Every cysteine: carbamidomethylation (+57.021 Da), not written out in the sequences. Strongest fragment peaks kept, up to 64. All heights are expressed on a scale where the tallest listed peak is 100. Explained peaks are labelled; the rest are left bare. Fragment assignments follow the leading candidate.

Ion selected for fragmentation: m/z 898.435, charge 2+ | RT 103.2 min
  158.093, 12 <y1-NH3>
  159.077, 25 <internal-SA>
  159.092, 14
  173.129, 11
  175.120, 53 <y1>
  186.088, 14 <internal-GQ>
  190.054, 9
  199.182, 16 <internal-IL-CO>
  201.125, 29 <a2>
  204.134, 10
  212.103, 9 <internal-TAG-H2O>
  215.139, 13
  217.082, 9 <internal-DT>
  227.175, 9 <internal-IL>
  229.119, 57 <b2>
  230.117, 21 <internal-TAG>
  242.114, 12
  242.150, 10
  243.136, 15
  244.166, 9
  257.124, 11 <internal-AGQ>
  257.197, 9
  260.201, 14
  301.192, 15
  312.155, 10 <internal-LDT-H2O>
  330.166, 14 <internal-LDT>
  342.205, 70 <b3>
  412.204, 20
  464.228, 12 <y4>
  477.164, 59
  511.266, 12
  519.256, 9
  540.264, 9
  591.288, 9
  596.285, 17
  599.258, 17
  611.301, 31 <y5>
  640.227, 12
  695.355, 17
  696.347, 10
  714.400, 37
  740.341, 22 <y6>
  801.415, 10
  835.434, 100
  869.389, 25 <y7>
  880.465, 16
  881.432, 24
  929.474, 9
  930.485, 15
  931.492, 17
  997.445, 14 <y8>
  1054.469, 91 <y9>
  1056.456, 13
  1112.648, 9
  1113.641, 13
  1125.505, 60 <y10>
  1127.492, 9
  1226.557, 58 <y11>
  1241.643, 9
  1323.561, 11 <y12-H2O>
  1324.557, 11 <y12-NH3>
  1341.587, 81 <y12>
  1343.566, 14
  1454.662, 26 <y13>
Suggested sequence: LDILDTAGQEEFSAMR, near certain, 99%
Modifications: none; Monoisotopic mass: 1794.8458 Da; Share of listed intensity explained: 56%; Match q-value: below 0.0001; Protein: Ras oncogene (Bras2, Q5CCJ5); Organism: Bombyx mori

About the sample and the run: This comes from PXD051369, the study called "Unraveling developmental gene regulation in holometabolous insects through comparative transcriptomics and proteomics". In terms of species, the sample is from Bombyx mori. The sample: material: whole animal; time: egg, freshly laid (white); stage: egg. Cleavage enzyme: trypsin. The measurements used Orbitrap Exploris 480 as the mass spectrometer and HCD for fragmentation.